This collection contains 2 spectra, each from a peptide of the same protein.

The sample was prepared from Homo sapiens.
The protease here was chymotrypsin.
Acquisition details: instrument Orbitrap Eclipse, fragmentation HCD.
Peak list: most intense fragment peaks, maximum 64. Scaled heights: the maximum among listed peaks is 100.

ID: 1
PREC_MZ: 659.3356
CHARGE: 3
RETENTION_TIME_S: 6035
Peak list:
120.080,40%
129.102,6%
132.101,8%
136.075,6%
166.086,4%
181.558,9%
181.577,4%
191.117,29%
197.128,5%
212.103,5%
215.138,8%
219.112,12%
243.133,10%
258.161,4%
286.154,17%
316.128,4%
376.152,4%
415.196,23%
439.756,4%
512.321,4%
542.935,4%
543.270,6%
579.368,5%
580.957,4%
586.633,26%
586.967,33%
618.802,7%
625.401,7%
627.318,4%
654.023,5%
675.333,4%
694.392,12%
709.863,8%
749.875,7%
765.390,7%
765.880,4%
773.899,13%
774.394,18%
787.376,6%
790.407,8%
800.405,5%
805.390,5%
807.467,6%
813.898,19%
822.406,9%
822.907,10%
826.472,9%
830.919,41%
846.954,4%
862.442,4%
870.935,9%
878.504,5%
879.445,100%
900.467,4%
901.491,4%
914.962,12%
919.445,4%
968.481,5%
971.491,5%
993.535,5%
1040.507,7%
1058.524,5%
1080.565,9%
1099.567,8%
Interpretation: FAPNQTRELEERIMEL
Reliability: 99%
Alternatives: nothing close
Explained peaks:
ion	m/z
F immonium	120.080
y1	132.101
a2	191.117
internal PN	212.103
b2	219.112
y2-H2O	243.133
y14+++	586.633
y14+++ M+1	586.967
y11++	709.863
y12-NH3++	765.390
y12++	773.899
y12++ M+1	774.394
y6	790.407
y13-NH3++	822.406
y13-NH3++ M+1	822.907
y13++	830.919
y14-NH3++	870.935
y14++	879.445
y15++	914.962
y7	919.445
b9-NH3	1040.507

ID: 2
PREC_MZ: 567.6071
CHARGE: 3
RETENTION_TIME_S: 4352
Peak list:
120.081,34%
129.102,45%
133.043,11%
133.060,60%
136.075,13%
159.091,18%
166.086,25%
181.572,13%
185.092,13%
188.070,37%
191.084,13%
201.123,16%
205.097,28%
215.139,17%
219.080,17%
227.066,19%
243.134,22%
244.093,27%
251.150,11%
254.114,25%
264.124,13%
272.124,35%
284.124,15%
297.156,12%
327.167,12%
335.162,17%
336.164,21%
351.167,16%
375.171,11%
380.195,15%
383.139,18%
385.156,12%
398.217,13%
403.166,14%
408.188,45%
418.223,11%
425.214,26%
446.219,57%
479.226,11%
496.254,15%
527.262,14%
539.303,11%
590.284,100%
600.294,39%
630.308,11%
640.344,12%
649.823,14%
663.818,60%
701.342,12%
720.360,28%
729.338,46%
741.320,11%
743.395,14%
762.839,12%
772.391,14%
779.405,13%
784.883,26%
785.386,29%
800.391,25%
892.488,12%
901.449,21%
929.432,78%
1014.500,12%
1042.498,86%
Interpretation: RGMTPGEAEIHFLEN
Reliability: 99%
Alternatives: nothing close
Explained peaks:
ion	m/z
F immonium	120.081
y1	133.060
internal EI-CO	215.139
internal EI	243.134
y2-H2O	244.093
internal IH	251.150
internal PGE	284.124
internal EIH	380.195
internal IHF	398.217
a4	418.223
b4	446.219
internal EIHF	527.262
b11++	590.284
b6	600.294
b12++	663.818
a7	701.342
b13++	720.360
b7	729.338
y6	772.391
b14++	784.883
b14++ M+1	785.386
y7	901.449
a10	1014.500
b10	1042.498

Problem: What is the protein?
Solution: Band 4.1-like protein 1 (EPB41L1, Q9H4G0).

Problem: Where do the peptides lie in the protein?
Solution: FAPNQTRELEERIMEL (242-257), RGMTPGEAEIHFLEN (262-276).

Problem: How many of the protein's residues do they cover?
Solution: 31 out of 881 residues (4%).